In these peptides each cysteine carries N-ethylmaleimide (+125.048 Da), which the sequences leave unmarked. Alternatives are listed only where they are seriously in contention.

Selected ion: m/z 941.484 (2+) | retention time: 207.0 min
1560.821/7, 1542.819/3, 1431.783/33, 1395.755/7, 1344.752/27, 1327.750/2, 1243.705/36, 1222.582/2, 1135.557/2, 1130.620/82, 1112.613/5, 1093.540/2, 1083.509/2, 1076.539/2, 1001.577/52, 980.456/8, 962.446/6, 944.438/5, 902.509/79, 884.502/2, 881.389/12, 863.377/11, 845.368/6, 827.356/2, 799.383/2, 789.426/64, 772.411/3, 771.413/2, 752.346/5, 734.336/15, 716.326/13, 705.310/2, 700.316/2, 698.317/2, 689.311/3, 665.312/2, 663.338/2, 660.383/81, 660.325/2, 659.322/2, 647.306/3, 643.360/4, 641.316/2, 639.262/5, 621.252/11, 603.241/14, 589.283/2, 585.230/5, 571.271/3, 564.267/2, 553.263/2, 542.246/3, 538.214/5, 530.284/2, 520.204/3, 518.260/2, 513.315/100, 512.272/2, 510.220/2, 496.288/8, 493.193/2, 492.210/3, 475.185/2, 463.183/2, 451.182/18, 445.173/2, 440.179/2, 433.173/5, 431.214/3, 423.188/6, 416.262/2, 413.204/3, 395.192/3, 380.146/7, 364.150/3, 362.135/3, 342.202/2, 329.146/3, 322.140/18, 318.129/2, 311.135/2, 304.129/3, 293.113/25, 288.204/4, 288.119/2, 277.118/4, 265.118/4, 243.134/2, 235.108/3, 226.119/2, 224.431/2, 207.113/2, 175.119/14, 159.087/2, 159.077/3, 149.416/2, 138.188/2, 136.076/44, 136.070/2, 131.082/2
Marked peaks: {"y(4)": 513.315, "y(9)": 1130.620, "y(5)": 660.383, "y(7)": 902.509, "y(6)": 789.426, "y(8)": 1001.577, "Y immonium": 136.076, "y(10)": 1243.705, "y(12)": 1431.783, "y(11)": 1344.752, "internal YE": 293.113, "b(4)": 451.182, "b(3)": 322.140, "b(7)-H2O": 734.336, "y(1)": 175.119, "b(8)": 881.389, "b(6)-H2O": 621.252, "b(8)-H2O": 863.377, "b(9)": 980.456, "y(4)-NH3": 496.288, "y(13)": 1560.821, "internal YES": 380.146, "b(9)-H2O": 962.446, "a(4)": 423.188, "b(7)": 752.346, "b(6)": 639.262, "b(5)": 538.214, "b(4)-H2O": 433.173, "y(9)-H2O": 1112.613, "y(5)-NH3": 643.360, "internal EF": 277.118, "internal YE-CO": 265.118, "y(2)": 288.204, "b(5)-H2O": 520.204, "b(2)": 159.077, "internal AY": 235.108, "b(3)-H2O": 304.129, "internal ESTL": 431.214, "internal AYE": 364.150, "y(13)-H2O": 1542.819, "internal YES-H2O": 362.135, "y(3)": 416.262, "b(10)": 1093.540, "internal LE": 243.134, "internal EST": 318.129, "y(6)-H2O": 771.413, "a(5)": 510.220, "b(11)": 1222.582, "y(7)-H2O": 884.502, "internal AY-CO": 207.113, "a(2)": 131.082, "internal PQ": 226.119, "internal LEV": 342.202}
Possible sequences:
1. SAYESTLEVLEFPQIR	0.99
Molecular formula: C85H132N20O28
Calculated mass: 1880.9520 Da
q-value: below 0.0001
Neutral mass: 1880.953 Da
Order taken from the database: S1-A2

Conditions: The sample originates from Drosophila melanogaster. Sample conditions: strain: S2R+; material: cells; genotype: control knockdown (lacZ dsRNA). The proteins had been digested by trypsin. Precursors were fragmented using HCD; instrument: Q Exactive Plus.